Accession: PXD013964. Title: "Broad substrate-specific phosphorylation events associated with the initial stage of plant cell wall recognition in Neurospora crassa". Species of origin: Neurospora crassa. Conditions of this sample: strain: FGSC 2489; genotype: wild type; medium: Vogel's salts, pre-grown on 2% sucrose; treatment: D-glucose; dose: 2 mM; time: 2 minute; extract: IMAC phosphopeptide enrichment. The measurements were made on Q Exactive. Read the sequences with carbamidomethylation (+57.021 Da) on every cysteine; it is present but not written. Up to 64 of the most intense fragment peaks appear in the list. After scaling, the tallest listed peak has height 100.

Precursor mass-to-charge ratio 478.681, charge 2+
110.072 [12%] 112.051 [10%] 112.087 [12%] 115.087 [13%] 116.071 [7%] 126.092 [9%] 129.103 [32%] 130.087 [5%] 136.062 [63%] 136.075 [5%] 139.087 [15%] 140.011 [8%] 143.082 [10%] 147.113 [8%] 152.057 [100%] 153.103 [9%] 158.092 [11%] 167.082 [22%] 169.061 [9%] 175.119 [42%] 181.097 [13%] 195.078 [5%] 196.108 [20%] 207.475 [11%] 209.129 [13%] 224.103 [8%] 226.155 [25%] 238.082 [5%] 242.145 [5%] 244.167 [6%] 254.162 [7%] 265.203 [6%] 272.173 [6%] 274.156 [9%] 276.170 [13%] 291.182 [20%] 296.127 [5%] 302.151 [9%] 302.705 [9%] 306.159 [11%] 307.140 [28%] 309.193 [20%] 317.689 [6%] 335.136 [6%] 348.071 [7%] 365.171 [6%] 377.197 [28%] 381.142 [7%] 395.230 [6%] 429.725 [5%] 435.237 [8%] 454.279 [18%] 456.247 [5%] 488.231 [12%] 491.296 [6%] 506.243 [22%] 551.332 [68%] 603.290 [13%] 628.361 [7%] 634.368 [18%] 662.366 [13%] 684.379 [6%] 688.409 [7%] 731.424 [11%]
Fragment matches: 112.087 (immonium R-NH3); 158.092 (y(1)-NH3); 169.061 (b(2)-H2O); 175.119 (y(1)); 302.151 (y(5)^2); 306.159 (y(2)); 365.171 (y(7)-H3PO4^2); 377.197 (y(3)); 488.231 (y(4)-H2O); 506.243 (y(4)); 603.290 (y(5))
Best match: EGS[Phospho]PEAMR
P(correct): 99%
PTMs: phosphorylation on S3 | Molecular formula: C34H58N11O17PS | Theoretical neutral mass: 955.3470 Da | Matched intensity: 18% | Observed mass: 955.347 Da